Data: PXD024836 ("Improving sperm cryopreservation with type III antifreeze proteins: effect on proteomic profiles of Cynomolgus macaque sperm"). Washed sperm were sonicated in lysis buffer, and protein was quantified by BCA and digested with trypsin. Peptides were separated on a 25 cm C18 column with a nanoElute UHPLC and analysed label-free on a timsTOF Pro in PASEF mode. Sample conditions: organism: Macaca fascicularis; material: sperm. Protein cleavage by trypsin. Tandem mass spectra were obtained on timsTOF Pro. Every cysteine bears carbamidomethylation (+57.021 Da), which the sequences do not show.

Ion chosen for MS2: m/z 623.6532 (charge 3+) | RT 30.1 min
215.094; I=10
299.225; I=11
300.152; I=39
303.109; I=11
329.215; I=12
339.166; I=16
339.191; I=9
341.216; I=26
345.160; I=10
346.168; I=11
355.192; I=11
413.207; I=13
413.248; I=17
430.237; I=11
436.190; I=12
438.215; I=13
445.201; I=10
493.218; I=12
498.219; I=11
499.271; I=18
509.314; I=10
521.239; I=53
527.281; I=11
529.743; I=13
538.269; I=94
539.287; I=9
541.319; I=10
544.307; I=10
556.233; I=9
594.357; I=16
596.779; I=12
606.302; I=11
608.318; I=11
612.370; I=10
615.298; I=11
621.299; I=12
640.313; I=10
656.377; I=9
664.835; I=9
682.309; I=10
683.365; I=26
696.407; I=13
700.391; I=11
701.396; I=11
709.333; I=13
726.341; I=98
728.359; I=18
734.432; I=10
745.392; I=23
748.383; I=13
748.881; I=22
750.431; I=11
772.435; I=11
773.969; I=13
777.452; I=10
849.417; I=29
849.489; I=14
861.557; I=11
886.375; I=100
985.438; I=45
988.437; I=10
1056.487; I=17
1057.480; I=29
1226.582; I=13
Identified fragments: 886.375 y7, 726.341 y6, 538.269 y4, 521.239 y4-NH3, 985.438 y8, 849.417 y16++, 683.365 b7-NH3, 341.216 int(VGLA), 748.881 y14++ isotope, 1056.487 y9, 413.207 b4-H2O, 748.383 y14++, 709.333 y6-NH3, 1226.582 y11, 621.299 y5-H2O, 493.218 y8++, 527.281 b5-NH3, 700.391 b7, 544.307 b5
Putative peptide: K(+43.01)TTGLVGLAVCSTPHER - 85%
Mass error: -10.5 ppm
Backbone bonds with an ion: 10 of 16
Order not fixed by the main ion series: G4-L5, S12-T13, P14-R17